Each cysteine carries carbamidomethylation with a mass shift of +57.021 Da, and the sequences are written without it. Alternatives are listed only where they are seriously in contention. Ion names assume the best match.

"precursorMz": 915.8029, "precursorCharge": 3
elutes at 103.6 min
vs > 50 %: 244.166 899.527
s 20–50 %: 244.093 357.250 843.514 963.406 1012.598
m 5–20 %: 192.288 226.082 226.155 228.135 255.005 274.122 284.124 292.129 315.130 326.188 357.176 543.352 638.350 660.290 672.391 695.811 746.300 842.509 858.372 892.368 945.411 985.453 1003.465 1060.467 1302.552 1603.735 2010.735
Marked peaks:
ion	m/z
internal EN-H2O	226.082
y_2-H2O	226.155
internal LN	228.135
internal EN	244.093
y_2	244.166
b_2-H2O	274.122
b_2	292.129
internal NEA	315.130
internal LNE	357.176
y_3	357.250
y_5	543.352
y_6	672.391
b_6-NH3	746.300
b_7	892.368
y_9	899.527
b_8	963.406
y_10	1012.598
b_11-NH3	1302.552
Top hit: QYVENEEALNEAETLLGGLESVLPK
Confidence: good
Precursor error: +4.1 ppm
Explained intensity: 65%
Bond coverage: 9 of 24
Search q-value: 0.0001

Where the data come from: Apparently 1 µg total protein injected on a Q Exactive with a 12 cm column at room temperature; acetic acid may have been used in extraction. enzyme=trypsin. The spectra were recorded with HCD fragmentation.